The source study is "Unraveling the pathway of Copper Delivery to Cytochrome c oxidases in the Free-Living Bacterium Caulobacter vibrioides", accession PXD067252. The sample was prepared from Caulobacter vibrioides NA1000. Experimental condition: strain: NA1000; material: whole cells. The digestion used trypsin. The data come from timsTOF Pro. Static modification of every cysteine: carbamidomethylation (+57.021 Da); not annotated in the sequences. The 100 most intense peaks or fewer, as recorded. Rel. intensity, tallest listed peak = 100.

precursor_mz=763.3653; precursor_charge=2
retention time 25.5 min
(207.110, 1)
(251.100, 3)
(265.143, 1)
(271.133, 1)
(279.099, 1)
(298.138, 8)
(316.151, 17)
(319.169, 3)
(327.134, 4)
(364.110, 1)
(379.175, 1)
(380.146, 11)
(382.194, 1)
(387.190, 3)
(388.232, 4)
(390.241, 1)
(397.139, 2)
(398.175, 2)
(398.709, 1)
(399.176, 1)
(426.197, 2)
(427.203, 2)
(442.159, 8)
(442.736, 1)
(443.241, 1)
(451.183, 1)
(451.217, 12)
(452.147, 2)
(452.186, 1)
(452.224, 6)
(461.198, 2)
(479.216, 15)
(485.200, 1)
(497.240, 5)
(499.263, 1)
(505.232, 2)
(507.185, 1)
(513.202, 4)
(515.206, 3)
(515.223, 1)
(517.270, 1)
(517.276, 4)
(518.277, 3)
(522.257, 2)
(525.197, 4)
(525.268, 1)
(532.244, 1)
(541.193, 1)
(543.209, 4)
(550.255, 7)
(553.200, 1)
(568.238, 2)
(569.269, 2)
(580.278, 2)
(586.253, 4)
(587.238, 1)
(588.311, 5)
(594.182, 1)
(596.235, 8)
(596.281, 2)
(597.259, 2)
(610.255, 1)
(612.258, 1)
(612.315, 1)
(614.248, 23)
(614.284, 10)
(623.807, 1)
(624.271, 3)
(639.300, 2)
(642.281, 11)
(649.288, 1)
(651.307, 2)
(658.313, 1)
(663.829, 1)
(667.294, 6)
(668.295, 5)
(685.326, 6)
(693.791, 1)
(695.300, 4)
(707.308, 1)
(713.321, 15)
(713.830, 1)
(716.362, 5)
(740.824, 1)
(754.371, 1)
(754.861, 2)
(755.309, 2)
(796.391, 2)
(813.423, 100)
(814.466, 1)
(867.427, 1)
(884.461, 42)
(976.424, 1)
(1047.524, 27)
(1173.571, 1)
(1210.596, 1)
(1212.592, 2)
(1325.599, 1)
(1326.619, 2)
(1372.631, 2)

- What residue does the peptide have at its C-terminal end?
  That is arginine (R).

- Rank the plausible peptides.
  1. VTDYYAPQAEGGVR: very strong

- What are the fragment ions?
  388.232 [y4+] | 517.270 [y5+] | 588.311 [y6+] | 716.362 [y7+] | 813.423 [y8+] | 884.461 [y9+] | 442.736 [y9++] | 1047.524 [y10+] | 1210.596 [y11+] | 1325.599 [y12+] | 316.151 [b3+] | 479.216 [b4+] | 642.281 [b5+] | 713.321 [b6+] | 499.263 [y5-H2O+] | 796.391 [y8-NH3+] | 398.709 [y8-NH3++] | 867.427 [y9-NH3+] | 298.138 [b3-H2O+] | 461.198 [b4-H2O+] | 624.271 [b5-H2O+] | 695.300 [b6-H2O+] | 451.217 [a4+] | 614.284 [a5+] | 685.326 [a6+] | 754.371 [prec-H2O++] | 754.861 [prec-NH3++] | 279.099 [DY internal] | 327.134 [YY internal] | 380.146 [TDY internal] | 398.175 [YYA internal] | 426.197 [PQAE internal] | 442.159 [DYY internal] | 513.202 [DYYA internal] | 543.209 [TDYY internal] | 399.176 [YYA internal isotope] | 443.241 [y9++ isotope] | 452.224 [a4+ isotope]

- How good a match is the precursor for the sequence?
  -3.2 ppm, based on a calculated m/z of 763.3677.